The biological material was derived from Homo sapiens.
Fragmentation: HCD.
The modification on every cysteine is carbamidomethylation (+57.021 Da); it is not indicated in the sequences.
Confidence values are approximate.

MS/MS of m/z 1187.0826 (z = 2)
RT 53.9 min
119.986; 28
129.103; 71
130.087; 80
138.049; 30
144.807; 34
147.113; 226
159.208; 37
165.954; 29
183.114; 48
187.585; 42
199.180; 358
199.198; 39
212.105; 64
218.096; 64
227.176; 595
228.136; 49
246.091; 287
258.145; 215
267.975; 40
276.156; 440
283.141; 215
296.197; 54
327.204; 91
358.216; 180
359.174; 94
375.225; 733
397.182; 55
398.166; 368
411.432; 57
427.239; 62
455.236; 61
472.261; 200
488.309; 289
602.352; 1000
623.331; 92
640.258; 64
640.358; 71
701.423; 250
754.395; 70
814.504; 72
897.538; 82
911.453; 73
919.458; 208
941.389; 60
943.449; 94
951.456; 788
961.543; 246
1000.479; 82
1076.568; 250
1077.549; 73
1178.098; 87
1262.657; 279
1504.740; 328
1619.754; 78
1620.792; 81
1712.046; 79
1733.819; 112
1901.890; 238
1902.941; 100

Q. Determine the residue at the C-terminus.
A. It is lysine (K).

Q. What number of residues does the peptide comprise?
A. Length: 21 residues.

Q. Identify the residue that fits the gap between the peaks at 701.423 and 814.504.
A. Difference 113.081, in line with leucine or isoleucine (L/I) (residue mass 113.084).

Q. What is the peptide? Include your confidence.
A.
1. LLMNPANDGGQWDM(ox)LVNIVEK, 99%

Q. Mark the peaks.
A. {"y1": 147.113, "y2": 276.156, "y3": 375.225, "y4": 488.309, "y5": 602.352, "y6": 701.423, "y7": 814.504, "y8": 961.543, "y9": 1076.568, "y10": 1262.657, "y13": 1504.740, "y15": 1733.819, "y17": 1901.890, "y17++": 951.456, "b2": 227.176, "b3": 358.216, "b4": 472.261, "b6": 640.358, "b7": 754.395, "y1-H2O": 129.103, "y1-NH3": 130.087, "y2-H2O": 258.145, "y8-CH4SO": 897.538, "y17-CH4SO++": 919.458, "b4-NH3": 455.236, "b6-NH3": 623.331, "a2": 199.180, "NP internal": 212.105, "MN-CO internal": 218.096, "NI internal": 228.136, "MN internal": 246.091, "NPA internal": 283.141, "LVN internal": 327.204, "LMN internal": 359.174, "NPAN internal": 397.182, "PAND internal": 398.166}

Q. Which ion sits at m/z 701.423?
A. The peak at m/z 701.423 is assigned to y6, which represents the last 6 residues (VNIVEK), charge 1+.

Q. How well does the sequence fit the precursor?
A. m/z (calc) = 1187.0825; error = +0.1 ppm.

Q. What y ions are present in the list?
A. y1, y2, y3, y4, y5, y6, y7, y8, y9, y10, y13, y15 and y17.